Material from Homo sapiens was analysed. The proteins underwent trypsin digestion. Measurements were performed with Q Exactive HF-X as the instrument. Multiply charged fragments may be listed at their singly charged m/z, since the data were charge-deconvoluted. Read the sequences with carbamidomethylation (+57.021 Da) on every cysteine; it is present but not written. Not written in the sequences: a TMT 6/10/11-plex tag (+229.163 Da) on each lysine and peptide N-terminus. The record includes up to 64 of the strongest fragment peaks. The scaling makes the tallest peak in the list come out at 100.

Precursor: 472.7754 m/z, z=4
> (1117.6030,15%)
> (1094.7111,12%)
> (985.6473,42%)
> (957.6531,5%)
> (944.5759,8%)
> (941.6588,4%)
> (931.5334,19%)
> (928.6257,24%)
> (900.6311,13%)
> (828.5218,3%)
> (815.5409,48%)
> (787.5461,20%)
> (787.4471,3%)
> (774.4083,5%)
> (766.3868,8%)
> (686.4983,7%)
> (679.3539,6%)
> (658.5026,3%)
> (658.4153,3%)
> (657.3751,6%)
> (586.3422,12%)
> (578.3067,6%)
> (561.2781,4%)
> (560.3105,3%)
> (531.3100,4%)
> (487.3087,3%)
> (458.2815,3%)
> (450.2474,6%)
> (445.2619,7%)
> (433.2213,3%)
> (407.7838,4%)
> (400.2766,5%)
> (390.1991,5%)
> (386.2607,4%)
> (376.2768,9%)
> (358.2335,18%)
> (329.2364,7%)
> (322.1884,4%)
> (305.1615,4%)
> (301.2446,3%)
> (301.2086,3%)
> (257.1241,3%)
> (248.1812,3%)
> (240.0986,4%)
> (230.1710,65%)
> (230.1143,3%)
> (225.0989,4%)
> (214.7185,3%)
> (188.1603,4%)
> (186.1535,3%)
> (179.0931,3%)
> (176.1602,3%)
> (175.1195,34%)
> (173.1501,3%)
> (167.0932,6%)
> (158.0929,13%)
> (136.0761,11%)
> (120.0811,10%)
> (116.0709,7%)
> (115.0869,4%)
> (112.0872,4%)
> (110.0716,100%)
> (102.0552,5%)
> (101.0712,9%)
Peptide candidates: {"VKELGHSTQQFR": "very high"}
PTMs: only the fixed ones
Formula: C78[13C]8H140N22[15N]2O23
Theoretical neutral mass: 1887.0732 Da
Precursor error: -0.4 ppm
Share of listed intensity explained: 69%
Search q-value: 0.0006
Protein's organism: Homo sapiens
Neutral mass: 1887.072 Da
Residues whose order the peaks leave open: none
Peak identities: imm Q (101.0712); imm E (102.0552); imm H (110.0716); imm R-NH3 (112.0872); imm F (120.0811); y1-NH3 (158.0929); y1 (175.1195); int(HS) (225.0989); int(TQ) (230.1143); intact tag (230.1710); int(QQ) (257.1241); a1 (301.2446); y2-NH3 (305.1615); y2 (322.1884); b1 (329.2364); y3-NH3 (433.2213); y3 (450.2474); int(KE) (487.3087); y4-NH3 (561.2781); y4 (578.3067); a2 (658.5026); y5 (679.3539); b2 (686.4983); y6 (766.3868); a3 (787.5461); b3 (815.5409); a4 (900.6311); b4 (928.6257); a5 (957.6531); b5 (985.6473)